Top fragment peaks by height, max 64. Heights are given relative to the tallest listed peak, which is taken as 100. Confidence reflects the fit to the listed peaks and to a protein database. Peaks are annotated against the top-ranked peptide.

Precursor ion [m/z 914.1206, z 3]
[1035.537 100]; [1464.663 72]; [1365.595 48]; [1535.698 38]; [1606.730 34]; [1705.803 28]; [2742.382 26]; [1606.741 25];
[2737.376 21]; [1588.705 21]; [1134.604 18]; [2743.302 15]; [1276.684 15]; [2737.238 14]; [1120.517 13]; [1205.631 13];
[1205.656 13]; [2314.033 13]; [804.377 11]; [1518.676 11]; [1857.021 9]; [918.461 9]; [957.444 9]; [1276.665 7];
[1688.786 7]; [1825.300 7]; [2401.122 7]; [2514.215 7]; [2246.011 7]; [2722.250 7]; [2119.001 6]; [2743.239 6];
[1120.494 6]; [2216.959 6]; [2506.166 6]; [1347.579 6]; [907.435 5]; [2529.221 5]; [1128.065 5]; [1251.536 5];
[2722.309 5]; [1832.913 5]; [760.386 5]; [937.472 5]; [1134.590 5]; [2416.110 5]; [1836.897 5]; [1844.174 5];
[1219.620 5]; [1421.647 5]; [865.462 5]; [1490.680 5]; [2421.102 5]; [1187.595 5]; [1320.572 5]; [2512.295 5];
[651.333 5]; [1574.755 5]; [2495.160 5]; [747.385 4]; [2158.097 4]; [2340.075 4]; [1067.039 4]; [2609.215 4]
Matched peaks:
| m/z | ion |
|---|---|
| 651.333 | y5 |
| 1035.537 | y9 |
| 1134.604 | y10 +V |
| 1205.631 | y11 +A |
| 1276.684 | y12 +A |
| 957.444 | b8 |
| 1120.517 | b9 +Y |
| 1251.536 | b10 +M |
| 1365.595 | b11 +N |
| 1464.663 | b12 +V |
| 1535.698 | b13 +A |
| 1606.730 | b14 +A |
| 1705.803 | b15 +V |
| 1347.579 | b11-H2O |
| 1518.676 | b13-NH3 |
| 1588.705 | b14-H2O |
| 1688.786 | b15-NH3 |
Candidates, best first: {"NSLHEFTQYMNVAAVPSTVFLDEK": 0.90}
Mods: none | Molecular formula: C123H186N30O39S | Calculated mass: 2739.3214 Da | Error: +6.8 ppm | Observed mass: 2739.340 Da

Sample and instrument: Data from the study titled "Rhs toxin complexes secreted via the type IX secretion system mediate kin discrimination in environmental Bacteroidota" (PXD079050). Derived from Chryseobacterium nematophagum. The sample: material: culture supernatant (secreted proteins); time: overnight culture; extract: TCA precipitation. Cleavage enzyme: trypsin. Mass spectrometer: timsTOF HT.